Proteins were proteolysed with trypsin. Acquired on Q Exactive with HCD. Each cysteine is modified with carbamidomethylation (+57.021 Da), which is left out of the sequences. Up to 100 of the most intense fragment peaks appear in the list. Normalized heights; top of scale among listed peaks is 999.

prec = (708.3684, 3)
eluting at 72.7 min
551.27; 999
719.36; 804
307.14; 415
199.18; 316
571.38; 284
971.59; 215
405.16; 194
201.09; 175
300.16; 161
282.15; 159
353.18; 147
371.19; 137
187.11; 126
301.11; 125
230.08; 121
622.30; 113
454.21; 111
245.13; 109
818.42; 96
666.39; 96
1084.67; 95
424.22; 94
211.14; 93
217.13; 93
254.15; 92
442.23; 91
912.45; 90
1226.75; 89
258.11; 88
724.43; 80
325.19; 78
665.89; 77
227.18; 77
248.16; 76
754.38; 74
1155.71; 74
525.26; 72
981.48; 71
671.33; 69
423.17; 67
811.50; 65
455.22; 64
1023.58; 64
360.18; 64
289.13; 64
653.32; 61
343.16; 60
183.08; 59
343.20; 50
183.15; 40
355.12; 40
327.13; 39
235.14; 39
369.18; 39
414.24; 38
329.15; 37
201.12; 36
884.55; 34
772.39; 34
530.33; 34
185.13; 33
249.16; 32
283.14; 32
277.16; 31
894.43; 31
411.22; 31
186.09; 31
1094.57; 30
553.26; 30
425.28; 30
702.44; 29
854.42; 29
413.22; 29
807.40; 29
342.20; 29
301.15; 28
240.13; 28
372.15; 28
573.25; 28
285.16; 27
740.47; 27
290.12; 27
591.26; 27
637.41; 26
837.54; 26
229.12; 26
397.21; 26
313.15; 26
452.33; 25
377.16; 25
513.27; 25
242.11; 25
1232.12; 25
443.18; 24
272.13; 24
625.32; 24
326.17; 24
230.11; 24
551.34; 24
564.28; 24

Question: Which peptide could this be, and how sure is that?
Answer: EAVAATGATASVIYVPAPFCK (confidence 99%)

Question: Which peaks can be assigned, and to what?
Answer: 551.27: y4, 719.36: y6, 307.14: y2, 405.16: int PFC, 201.09: b2, 300.16: b3, 282.15: b3-H2O, 353.18: b4-H2O, 371.19: b4, 187.11: int SV, 622.30: y5, 454.21: y3, 245.13: int PF, 818.42: y7, 424.22: b5-H2O, 217.13: int PF-CO, 442.23: b5, 912.45: b11-H2O, 754.38: b9-H2O, 525.26: b6-H2O, 981.48: y8, 360.18: y6++, 289.13: y2-H2O, 653.32: b8-H2O, 183.08: b2-H2O, 343.20: a4, 249.16: int IY-CO, 277.16: int IY, 1094.57: y9, 573.25: int PAPFC, 290.12: y2-NH3, 230.11: int ATG
Apparently also in the isolation window: LLDNAAADLAAISGQKPLITK, 3+, precursor 708.41. Ions: 227.18: b2, 248.16: y2, 342.20: b3, 571.38: y5, 884.55: y8, 971.59: y9, 1155.71: y11, 1226.75: y12